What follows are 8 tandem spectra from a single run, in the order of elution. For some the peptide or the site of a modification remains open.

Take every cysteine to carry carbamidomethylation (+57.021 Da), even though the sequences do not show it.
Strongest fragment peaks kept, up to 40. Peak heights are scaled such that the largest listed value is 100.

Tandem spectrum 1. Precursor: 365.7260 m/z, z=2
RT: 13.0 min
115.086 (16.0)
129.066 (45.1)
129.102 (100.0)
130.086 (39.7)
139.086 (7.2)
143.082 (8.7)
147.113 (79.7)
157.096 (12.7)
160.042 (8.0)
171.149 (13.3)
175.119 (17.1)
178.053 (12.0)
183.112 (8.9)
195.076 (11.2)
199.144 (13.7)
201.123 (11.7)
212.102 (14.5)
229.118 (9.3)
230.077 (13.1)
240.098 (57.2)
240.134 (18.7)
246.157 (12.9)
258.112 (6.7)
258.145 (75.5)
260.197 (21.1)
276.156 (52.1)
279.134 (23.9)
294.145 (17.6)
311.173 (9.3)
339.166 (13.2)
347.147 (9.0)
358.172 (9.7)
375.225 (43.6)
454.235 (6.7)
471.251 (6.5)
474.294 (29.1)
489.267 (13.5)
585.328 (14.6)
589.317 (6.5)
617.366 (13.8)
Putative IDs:
- KIGGDLK, 25%
- KLGGDLK, 25%
Identified fragments (first sequence): 129.102 y1-H2O, 130.086 y1-NH3, 147.113 y1, 230.077 int(GGD), 260.197 y2, 375.225 y3, 454.235 b5-NH3, 471.251 b5, 489.267 y5, 585.328 y6-NH3

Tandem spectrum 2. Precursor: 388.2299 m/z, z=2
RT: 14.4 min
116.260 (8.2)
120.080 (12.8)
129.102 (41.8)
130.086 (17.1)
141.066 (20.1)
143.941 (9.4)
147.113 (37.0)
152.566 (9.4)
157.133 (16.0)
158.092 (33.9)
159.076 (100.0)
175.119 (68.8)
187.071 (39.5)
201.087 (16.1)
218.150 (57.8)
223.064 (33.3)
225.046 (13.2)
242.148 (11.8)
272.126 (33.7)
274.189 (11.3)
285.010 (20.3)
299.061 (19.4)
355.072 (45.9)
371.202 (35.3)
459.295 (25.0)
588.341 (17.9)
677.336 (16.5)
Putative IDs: no reliable match

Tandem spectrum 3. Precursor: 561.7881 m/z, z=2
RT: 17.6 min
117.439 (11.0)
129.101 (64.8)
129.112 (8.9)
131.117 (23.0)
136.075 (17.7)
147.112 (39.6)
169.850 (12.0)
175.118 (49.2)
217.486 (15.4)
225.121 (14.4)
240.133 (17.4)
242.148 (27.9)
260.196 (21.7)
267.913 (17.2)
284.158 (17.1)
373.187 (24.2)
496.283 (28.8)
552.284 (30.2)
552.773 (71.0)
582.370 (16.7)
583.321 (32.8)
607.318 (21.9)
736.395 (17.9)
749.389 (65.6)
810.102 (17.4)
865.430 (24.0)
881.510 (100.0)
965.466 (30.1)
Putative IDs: none found

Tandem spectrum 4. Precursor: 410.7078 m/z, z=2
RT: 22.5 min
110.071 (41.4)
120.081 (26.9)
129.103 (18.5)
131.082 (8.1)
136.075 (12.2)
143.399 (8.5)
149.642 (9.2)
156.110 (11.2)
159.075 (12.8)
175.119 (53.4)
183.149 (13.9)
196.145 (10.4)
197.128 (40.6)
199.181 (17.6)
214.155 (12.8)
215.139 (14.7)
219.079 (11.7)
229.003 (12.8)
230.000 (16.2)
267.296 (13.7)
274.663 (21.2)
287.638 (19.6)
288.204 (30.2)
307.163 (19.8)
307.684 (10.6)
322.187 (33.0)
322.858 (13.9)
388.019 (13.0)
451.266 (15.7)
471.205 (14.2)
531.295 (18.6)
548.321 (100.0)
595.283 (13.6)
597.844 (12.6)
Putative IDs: not identified

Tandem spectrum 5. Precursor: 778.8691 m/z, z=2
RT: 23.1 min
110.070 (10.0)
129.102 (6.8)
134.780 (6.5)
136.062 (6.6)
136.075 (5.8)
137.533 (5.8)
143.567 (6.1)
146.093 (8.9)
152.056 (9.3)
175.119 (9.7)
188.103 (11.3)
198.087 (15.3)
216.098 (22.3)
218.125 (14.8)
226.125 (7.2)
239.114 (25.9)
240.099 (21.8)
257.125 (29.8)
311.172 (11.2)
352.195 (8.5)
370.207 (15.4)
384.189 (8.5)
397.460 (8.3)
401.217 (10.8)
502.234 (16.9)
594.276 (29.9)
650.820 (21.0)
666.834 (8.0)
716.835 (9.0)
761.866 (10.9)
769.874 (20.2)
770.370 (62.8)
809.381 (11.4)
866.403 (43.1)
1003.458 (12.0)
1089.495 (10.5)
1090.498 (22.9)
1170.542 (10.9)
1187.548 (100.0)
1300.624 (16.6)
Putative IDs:
- QQLPSHGSSSFPER, 90%
Modified residues: none
Calculated mass: 1555.7379 Da
Intensity explained: 72%
Identified fragments: 110.070 Imm-H, 175.119 y1, 239.114 b2-H2O, 240.099 b2-NH3, 257.125 b2, 352.195 b3-H2O, 370.207 b3, 384.189 y3-NH3, 401.217 y3, 502.234 y9++, 594.276 y11++, 650.820 y12++, 769.874 parent-H2O++, 770.370 parent-NH3++, 809.381 y7, 866.403 y8, 1003.458 y9, 1090.498 y10, 1187.548 y11, 1300.624 y12

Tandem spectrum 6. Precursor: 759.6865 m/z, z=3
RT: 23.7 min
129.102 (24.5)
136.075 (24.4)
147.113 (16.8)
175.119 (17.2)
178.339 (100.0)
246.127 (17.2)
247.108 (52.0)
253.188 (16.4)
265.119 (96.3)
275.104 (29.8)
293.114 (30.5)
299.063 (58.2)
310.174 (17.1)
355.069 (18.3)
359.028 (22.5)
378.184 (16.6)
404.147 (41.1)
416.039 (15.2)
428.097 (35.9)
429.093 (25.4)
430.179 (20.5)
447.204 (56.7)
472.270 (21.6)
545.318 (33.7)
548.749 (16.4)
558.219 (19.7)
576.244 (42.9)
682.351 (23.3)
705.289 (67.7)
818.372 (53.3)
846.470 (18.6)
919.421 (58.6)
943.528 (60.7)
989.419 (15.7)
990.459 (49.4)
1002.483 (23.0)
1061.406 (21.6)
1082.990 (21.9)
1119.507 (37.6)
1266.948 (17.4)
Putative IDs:
- ICGESGHFTQGCPSTLGANRK, 90%
Modified residues: only the fixed ones
Calculated mass: 2276.0426 Da
Intensity explained: 17%
Identified fragments: 129.102 y1-H2O, 147.113 y1, 246.127 a2, 472.270 y9++, 545.318 y5, 846.470 y8, 943.528 y9, 989.419 b9, 1002.483 y19++

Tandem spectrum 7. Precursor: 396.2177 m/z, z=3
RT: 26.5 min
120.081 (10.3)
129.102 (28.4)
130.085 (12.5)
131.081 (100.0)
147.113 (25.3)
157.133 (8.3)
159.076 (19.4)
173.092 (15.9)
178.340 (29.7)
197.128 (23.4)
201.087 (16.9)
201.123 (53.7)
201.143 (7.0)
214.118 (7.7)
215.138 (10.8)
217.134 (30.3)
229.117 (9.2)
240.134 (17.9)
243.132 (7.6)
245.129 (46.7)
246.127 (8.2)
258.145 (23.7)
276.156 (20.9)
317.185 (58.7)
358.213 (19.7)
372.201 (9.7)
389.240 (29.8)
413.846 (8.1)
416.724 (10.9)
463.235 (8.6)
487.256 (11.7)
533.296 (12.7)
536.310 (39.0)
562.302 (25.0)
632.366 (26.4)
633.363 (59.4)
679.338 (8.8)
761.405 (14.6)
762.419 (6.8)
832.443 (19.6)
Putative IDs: not identified

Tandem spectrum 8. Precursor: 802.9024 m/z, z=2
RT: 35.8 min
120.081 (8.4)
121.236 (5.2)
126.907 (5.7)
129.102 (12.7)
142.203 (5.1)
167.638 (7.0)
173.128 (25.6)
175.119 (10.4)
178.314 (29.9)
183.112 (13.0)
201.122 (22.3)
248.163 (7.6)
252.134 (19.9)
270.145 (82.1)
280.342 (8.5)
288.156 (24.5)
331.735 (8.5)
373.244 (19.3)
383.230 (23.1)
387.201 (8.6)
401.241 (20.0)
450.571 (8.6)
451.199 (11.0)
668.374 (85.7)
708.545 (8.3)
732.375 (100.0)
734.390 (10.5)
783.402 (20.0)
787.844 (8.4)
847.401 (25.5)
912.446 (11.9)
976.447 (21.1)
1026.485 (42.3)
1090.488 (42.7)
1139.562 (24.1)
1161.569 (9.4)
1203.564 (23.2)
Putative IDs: no reliable match

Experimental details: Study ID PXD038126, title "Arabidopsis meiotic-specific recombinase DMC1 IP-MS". Taxonomy: Arabidopsis thaliana. The study searched for regulators of the meiotic recombinase DMC1 stability in Arabidopsis by anti-FLAG immunoprecipitation-mass spectrometry of DMC1-FLAG transgenic plants, with empty-vector (FLAG) plants used to remove background interactors. Candidate interactors were analysed for GO enrichment and DMC1 ubiquitination sites were mapped. Sample conditions: treatment: anti-FLAG immunoprecipitation. Proteins were subjected to digestion with trypsin. Acquisition: HCD on Orbitrap Fusion Lumos.